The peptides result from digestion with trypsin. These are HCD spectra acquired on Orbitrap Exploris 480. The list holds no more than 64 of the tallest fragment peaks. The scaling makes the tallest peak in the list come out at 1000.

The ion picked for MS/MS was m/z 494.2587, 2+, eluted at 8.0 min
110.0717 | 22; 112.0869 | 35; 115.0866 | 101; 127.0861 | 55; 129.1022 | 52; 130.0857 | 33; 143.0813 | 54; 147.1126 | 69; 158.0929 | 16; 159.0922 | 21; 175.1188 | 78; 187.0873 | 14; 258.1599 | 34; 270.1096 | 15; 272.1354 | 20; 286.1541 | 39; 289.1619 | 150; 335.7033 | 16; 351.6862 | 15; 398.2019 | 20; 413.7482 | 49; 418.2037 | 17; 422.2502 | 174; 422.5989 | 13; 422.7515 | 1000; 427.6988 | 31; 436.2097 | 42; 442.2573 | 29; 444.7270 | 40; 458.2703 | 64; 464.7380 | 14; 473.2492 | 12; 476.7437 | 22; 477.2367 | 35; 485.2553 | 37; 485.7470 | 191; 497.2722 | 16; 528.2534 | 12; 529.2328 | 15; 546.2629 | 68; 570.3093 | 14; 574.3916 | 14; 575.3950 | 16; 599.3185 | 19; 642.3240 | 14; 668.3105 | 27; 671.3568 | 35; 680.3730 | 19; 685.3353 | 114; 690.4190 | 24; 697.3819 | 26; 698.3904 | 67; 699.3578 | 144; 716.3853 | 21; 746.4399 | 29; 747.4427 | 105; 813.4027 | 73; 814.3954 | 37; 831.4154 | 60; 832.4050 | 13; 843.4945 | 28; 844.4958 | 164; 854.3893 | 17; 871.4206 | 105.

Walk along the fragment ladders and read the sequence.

Precursor record: m/z 494.2587 | charge 2+ | neutral mass 986.503 Da.

Reading the y ions from the C-terminus, with water plus a proton (19.018) as the start:
y1 175.1188: +156.1010 = R
y2 289.1619: +114.0431 = N
y3 418.2037: +129.0418 = E
y4 546.2629: +128.0592 = Q
Gap between the last y ion and the whole peptide (MH+): 441.25 = a gap of unknown composition

b ladder, read from the N-terminal end, beginning with a proton (1.007):
b2 286.1541: +285.1468 = a mass that would fit E + R, or V + W
b3 442.2573: +156.1032 = R
b4 570.3093: +128.0520 = Q
b5 699.3578: +129.0485 = E
b6 813.4027: +114.0449 = N
From the final b ion to the full peptide (MH+, water subtracted): 156.10 = R

These singly charged ions give only part of the sequence: [gap 285.1468]RQENR.

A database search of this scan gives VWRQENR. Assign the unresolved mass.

VW accounts for the 285.1468 gap (calc. 285.148).
Total: 986.505 Da calculated, 986.503 Da from the precursor.

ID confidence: very strong
Explained peaks:
y1 175.1188
y2 289.1619
y3 418.2037
y4 546.2629
y5(2+) 351.6862
y6(2+) 444.7270
b2 286.1541
b3 442.2573
b4 570.3093
b5 699.3578
b6 813.4027
y1-NH3 158.0929
y2-NH3 272.1354
y4-H2O 528.2534
y4-NH3 529.2328
y5-NH3 685.3353
y6-NH3 871.4206
y6-NH3(2+) 436.2097
b6-H2O(2+) 398.2019
a2 258.1599
precursor-H2O(2+) 485.2553
precursor-NH3(2+) 485.7470
imm. R-NH3 112.0869
imm. W 159.0922